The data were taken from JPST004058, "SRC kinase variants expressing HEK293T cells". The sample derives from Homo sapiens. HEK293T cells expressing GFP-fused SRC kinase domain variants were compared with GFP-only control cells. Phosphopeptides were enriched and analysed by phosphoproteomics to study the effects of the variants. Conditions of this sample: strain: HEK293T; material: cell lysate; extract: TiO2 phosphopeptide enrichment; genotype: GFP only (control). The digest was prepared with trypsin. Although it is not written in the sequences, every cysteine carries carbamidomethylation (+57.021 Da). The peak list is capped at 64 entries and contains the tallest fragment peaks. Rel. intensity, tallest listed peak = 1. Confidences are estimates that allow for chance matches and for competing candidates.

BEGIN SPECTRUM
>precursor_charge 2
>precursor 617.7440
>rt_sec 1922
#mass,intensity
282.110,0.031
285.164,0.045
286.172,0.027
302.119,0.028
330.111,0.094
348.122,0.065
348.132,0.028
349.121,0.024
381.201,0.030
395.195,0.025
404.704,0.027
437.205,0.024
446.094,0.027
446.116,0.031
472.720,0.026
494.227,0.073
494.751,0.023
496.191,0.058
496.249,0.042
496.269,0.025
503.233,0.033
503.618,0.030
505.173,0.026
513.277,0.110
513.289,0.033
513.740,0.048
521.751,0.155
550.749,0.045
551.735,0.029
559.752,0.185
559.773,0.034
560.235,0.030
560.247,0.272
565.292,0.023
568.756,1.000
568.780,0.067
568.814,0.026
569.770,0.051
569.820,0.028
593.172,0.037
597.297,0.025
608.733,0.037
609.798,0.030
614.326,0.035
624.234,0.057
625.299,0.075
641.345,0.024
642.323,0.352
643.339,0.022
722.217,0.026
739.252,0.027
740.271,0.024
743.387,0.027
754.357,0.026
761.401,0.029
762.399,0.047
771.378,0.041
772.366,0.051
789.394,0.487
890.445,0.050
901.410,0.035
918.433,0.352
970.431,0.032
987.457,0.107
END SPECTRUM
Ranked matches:
1) QRIDEFES(+79.97)M | 0.99
PTMs: phosphorylation on S8; Molecular formula: C48H76N13O21PS; Error: -0.2 ppm; Matched intensity: 62%; Cleavages seen: 5 of 8; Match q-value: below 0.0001; Order taken from the database: Q1-R2, I3-D4, S8-M9
Assignments: prec-H3PO4^2 at 568.76 | b6 at 789.39 | b7 at 918.43 | b5 at 642.32 | b4 at 513.28 | b8-H3PO4 at 987.46 | b5-NH3 at 625.30 | b8-H3PO4^2 at 494.23 | y3-H3PO4 at 348.12 | y5-H3PO4 at 624.23 | b6-NH3 at 772.37 | b2 at 285.16 | b4-NH3 at 496.25 | b6-H2O at 771.38 | y4 at 593.17 | prec-H2O^2 at 608.73 | a5 at 614.33 | b7-NH3 at 901.41 | a6 at 761.40 | y3 at 446.09 | y6-H3PO4 at 739.25 | y5 at 722.22 | b6^2 at 395.20